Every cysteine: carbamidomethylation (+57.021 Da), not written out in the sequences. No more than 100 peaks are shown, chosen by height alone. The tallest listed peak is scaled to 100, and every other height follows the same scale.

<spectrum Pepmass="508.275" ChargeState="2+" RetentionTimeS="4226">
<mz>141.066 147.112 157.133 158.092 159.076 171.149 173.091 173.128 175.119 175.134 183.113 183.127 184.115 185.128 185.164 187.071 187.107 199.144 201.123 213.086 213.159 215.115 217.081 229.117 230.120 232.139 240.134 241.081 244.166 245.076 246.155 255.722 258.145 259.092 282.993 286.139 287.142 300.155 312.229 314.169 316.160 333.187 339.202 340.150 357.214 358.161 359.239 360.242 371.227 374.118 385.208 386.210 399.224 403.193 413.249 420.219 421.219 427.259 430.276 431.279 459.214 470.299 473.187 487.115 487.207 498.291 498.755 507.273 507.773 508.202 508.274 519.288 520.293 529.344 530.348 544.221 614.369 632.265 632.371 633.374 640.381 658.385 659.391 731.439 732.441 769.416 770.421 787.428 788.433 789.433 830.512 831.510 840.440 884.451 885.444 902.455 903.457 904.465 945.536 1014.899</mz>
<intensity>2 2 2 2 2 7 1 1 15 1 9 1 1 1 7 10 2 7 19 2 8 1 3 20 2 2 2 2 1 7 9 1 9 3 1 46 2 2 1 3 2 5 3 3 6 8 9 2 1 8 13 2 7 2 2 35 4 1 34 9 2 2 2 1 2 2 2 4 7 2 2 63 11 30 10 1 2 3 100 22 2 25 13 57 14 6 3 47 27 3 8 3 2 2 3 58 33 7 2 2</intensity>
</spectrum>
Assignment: IDEEVALAR (prob. 99%)
PTMs: none | Elemental formula: C43H74N12O16 | Monoisotopic mass: 1014.5346 Da | Intensity explained: 44% | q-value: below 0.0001 | Source protein: Ribosomal RNA small subunit methyltransferase G 1 (rsmG1, Q6MQY9) | Protein's organism: Bdellovibrio bacteriovorus | Order taken from the database: none
Assigned peaks: 175.119 = y(1); 246.155 = y(2); 359.239 = y(3); 430.276 = y(4); 529.344 = y(5); 658.385 = y(6); 787.428 = y(7); 902.455 = y(8); 229.117 = b(2); 358.161 = b(3); 487.207 = b(4); 158.092 = y(1)-NH3; 413.249 = y(4)-NH3; 640.381 = y(6)-H2O; 769.416 = y(7)-H2O; 385.208 = y(7)-H2O^2; 884.451 = y(8)-H2O; 340.150 = b(3)-H2O; 201.123 = a(2); 508.274 = parent^2; 300.155 = int. EVA; 374.118 = int. DEE; 473.187 = int. DEEV; 230.120 = b(2) M+1; 360.242 = y(3) M+1; 431.279 = y(4) M+1; 530.348 = y(5) M+1; 659.391 = y(6) M+1; 770.421 = y(7)-H2O M+1; 788.433 = y(7) M+1; 789.433 = y(7) M+2; 903.457 = y(8) M+1; 904.465 = y(8) M+2

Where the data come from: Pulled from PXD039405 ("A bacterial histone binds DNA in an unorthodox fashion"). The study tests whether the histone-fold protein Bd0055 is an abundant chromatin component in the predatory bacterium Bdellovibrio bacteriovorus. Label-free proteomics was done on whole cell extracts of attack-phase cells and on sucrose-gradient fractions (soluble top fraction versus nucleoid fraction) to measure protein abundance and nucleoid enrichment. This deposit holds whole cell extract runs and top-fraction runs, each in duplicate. Conditions of this sample: organism: Bdellovibrio bacteriovorus; material: cells; extract: whole cell extract; method: Q Exactive, HCD, 120 min gradient. Digestion of the proteins employed trypsin. The technique used to fragment the peptides was HCD.